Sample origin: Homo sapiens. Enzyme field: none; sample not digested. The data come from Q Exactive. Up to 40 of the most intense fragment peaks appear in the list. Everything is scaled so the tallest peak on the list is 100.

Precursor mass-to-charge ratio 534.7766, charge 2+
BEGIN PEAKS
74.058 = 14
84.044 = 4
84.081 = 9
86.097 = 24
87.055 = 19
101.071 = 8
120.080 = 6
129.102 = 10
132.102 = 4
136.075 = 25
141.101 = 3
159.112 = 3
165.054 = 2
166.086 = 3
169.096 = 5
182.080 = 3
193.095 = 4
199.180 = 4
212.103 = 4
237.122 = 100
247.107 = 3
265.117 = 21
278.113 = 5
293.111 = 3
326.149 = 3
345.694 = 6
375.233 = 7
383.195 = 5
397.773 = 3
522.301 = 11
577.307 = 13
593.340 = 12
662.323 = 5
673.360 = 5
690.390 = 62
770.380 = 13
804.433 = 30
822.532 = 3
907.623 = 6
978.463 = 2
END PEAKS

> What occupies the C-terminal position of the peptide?
L/I, that is, leucine or isoleucine.

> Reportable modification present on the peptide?
Nope.

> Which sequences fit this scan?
{"TYNPAFSRL": "99%"}

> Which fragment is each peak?
86.097 -> imm L/I | 87.055 -> imm N | 120.080 -> imm F | 132.102 -> y1 | 136.075 -> imm Y | 141.101 -> int PA-CO | 169.096 -> int PA | 212.103 -> int NP | 237.122 -> a2 | 247.107 -> b2-H2O | 265.117 -> b2 | 278.113 -> int YN | 375.233 -> y3 | 522.301 -> y4 | 593.340 -> y5 | 673.360 -> y6-NH3 | 690.390 -> y6 | 804.433 -> y7

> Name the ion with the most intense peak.
m/z 237.122 corresponds to a2, i.e. the first 2 residues (TY), charge 1+, minus CO.

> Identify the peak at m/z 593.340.
That peak, m/z 593.340, is y5: the last 5 residues (AFSRL), charge 1+.

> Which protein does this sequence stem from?
Transmembrane protein 181 (TMEM181, Q9P2C4), residues 167 to 175.

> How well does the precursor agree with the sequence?
m/z (calc) = 534.7773; error = -1.3 ppm.